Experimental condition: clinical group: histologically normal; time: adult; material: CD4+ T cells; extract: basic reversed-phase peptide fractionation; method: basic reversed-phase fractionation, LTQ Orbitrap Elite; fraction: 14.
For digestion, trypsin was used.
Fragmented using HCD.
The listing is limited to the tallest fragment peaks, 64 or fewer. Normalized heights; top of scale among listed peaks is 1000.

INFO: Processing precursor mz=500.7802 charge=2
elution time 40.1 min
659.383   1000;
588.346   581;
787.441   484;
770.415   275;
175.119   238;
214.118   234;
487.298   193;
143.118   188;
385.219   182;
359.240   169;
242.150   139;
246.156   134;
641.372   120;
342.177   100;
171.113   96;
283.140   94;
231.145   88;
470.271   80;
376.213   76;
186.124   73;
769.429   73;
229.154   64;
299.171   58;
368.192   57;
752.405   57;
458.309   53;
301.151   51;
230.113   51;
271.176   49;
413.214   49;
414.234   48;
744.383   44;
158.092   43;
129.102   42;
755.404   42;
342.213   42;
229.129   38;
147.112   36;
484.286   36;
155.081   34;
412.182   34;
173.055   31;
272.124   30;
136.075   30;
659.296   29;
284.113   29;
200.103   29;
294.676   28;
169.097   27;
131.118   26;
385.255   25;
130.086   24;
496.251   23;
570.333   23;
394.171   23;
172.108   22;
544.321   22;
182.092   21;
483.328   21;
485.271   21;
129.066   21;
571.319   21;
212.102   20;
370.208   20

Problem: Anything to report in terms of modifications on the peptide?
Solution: Yes. On the peptide: carbamylation on the N-terminus.

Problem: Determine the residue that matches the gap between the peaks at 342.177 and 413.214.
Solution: Gap of 71.037 observed, consistent with residue mass 71.037 for alanine (A).

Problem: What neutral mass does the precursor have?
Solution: 999.546 Da; that is (m/z − 1.00728) times 2.

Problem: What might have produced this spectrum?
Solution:
1. [Carbamyl]-GLQATQLAR | secure, 99%

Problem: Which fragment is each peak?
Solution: 659.383 -> y6 | 588.346 -> y5 | 787.441 -> y7 | 770.415 -> y7-NH3 | 175.119 -> y1 | 214.118 -> b2 | 487.298 -> y4 | 385.219 -> y7-H2O++ | 359.240 -> y3 | 242.150 -> internal LQ | 246.156 -> y2 | 641.372 -> y6-H2O | 342.177 -> b3 | 283.140 -> internal QAT-H2O | 470.271 -> y4-NH3 | 186.124 -> a2 | 769.429 -> y7-H2O | 301.151 -> internal QAT | 230.113 -> internal TQ | 413.214 -> b4 | 414.234 -> internal LQAT | 158.092 -> y1-NH3 | 755.404 -> b7 | 342.213 -> y3-NH3 | 229.129 -> y2-NH3 | 200.103 -> internal QA | 294.676 -> y5++ | 496.251 -> b5-H2O | 570.333 -> y5-H2O | 172.108 -> internal QA-CO | 571.319 -> y5-NH3 | 212.102 -> internal TQ-H2O

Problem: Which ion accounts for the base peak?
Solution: That peak, m/z 659.383, is y6: the last 6 residues (ATQLAR), charge 1+.